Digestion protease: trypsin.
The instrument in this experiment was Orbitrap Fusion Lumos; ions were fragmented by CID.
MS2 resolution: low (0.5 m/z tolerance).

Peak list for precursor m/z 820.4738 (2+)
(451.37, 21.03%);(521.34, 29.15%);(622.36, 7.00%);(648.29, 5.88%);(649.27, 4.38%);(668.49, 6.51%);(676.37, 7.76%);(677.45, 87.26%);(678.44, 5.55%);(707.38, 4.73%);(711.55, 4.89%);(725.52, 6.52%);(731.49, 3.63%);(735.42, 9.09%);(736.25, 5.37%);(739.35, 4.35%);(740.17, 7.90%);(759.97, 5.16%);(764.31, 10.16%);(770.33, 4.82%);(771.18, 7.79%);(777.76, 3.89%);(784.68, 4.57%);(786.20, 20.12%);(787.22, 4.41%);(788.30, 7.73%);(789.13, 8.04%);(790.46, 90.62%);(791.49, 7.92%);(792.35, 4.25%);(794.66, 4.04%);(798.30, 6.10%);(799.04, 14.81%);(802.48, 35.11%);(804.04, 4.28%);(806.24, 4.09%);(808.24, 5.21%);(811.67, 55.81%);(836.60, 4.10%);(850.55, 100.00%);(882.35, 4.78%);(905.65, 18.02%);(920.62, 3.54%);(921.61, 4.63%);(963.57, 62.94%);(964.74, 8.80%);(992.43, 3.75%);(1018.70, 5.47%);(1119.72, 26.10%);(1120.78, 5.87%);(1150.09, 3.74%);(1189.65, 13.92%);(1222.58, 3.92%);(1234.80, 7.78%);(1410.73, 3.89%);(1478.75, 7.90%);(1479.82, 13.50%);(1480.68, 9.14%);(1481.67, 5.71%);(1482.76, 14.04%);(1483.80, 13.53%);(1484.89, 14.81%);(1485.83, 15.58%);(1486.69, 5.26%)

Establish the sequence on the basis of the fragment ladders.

In neutral form, the 2+ precursor at m/z 820.4738 has a mass of 1638.933 Da.

Starting from water plus a proton (19.018), the y series reads from the C-terminus:
y1 451.37: +432.35 = K(+304.21)
y3 677.45: +226.08 = a gap that may be E + P, or L/I + L/I (this step gives no order)
y4 790.46: +113.01 = L/I
y5 905.65: +115.19 = D
y6 1018.70: +113.05 = L/I
y7 1119.72: +101.02 = T
y8 1234.80: +115.08 = D
MH+ exceeds the last y ion by 405.14, corresponding to T with the terminal +304.21

Series: b; read from: N-terminus; start: a proton (1.007):
b2 521.34: +520.33 = a gap that may be D + T, or E + S, after taking off the terminal +304.21 (this step gives no order)
b3 622.36: +101.02 = T
b4 735.42: +113.06 = L/I
b5 850.55: +115.13 = D
b6 963.57: +113.02 = L/I
b8 1189.65: +226.08 = a gap that may be E + P, or L/I + L/I (this step gives no order)
The last b ion falls 432.28 short of MH+ minus water, which corresponds to K(+304.21)

That gives [+304.2071]-TDTLDL[226.08]K[+304.2071]; these steps do not settle the rest. L is written for L/I.

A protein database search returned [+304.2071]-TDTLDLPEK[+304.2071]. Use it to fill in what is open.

The gap of 226.08 is PE, calculated 226.095.
Peptide mass: 1638.933 Da (calculated).

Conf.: 99%
Peak identities: 451.37 [y1], 677.45 [y3], 790.46 [y4], 905.65 [y5], 1018.70 [y6], 1119.72 [y7], 1234.80 [y8], 521.34 [b2], 622.36 [b3], 735.42 [b4], 850.55 [b5], 963.57 [b6], 1189.65 [b8], 811.67 [prec-H2O^2], 678.44 [y3+i], 736.25 [b4+i], 791.49 [y4+i], 964.74 [b6+i], 1120.78 [y7+i]